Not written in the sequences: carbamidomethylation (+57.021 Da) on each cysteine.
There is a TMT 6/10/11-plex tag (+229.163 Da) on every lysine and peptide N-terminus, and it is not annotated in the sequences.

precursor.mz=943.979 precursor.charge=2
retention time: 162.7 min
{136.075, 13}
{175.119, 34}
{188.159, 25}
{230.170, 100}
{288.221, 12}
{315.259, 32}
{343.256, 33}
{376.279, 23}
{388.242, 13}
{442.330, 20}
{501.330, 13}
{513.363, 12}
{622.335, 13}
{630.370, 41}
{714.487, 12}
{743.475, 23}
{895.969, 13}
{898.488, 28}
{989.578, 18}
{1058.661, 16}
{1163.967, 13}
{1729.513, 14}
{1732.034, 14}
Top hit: IVAETMDNYLFGER - probable
Calculated monoisotopic mass: 1885.9447 Da
Cleavages seen: 5 of 13
Species: Mus musculus
Measured neutral mass: 1885.943 Da
Order not fixed by the main ion series: E4-T5, M6-E13
What each peak is: immonium Y 136.08, y1 175.12, intact tag 230.17, a1 315.26, b1 343.26, b2 442.33, b3 513.36, b5 743.48

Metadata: Sample species: Mus musculus. The sample: strain: FVB; material: embryo lysate; time: embryonic day 11.5; extract: 4xS1m aptamer RNA pulldown, RNase A eluate. The proteins had been digested by trypsin. Acquired on LTQ Orbitrap Elite with HCD.